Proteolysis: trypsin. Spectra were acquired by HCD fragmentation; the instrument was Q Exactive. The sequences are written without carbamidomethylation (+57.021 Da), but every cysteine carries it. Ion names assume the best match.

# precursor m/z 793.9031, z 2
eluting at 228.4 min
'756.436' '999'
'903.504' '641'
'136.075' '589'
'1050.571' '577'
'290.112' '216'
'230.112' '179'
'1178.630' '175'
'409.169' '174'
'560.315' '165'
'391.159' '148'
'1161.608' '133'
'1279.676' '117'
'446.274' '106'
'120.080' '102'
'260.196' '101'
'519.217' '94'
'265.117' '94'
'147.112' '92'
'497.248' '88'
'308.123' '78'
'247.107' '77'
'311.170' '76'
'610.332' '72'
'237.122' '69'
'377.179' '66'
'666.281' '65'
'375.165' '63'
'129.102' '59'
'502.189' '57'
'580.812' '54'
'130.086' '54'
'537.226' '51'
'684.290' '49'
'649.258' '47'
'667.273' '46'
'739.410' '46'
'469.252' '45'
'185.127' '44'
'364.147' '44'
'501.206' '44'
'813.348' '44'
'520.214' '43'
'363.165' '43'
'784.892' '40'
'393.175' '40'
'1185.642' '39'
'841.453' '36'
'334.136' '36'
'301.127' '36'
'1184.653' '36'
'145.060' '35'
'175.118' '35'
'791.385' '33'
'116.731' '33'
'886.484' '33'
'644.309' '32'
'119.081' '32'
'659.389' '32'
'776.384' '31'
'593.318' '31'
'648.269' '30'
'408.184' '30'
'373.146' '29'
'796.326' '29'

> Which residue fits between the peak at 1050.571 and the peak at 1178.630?
The observed gap, 128.059, agrees with the residue mass of glutamine (Q), 128.059.

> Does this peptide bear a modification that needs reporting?
None.

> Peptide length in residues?
Peptide length = 13 residues.

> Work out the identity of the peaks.
147.112 is y1 | 260.196 is y2 | 446.274 is y3 | 560.315 is y4 | 659.389 is y5 | 756.436 is y6 | 903.504 is y7 | 1050.571 is y8 | 1178.630 is y9 | 1279.676 is y10 | 145.060 is b2 | 308.123 is b3 | 409.169 is b4 | 537.226 is b5 | 684.290 is b6 | 129.102 is y1-H2O | 130.086 is y1-NH3 | 739.410 is y6-NH3 | 886.484 is y7-NH3 | 1161.608 is y9-NH3 | 290.112 is b3-H2O | 391.159 is b4-H2O | 519.217 is b5-H2O | 666.281 is b6-H2O | 667.273 is b6-NH3 | 813.348 is b7-H2O | 784.892 is p-H2O^2 | 230.112 is int. TQ | 237.122 is int. YT-CO | 247.107 is int. YT-H2O | 265.117 is int. YT | 301.127 is int. NW | 311.170 is int. PVN | 375.165 is int. YTQ-H2O | 377.179 is int. TQF | 393.175 is int. YTQ | 497.248 is int. PVNW | 610.332 is int. PVNWL | 120.080 is F immonium | 136.075 is Y immonium

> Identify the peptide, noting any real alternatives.
GSYTQFFPVNWLK
Confidence: 99%

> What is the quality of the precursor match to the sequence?
We calculate m/z 793.9037, so the error is -0.8 ppm.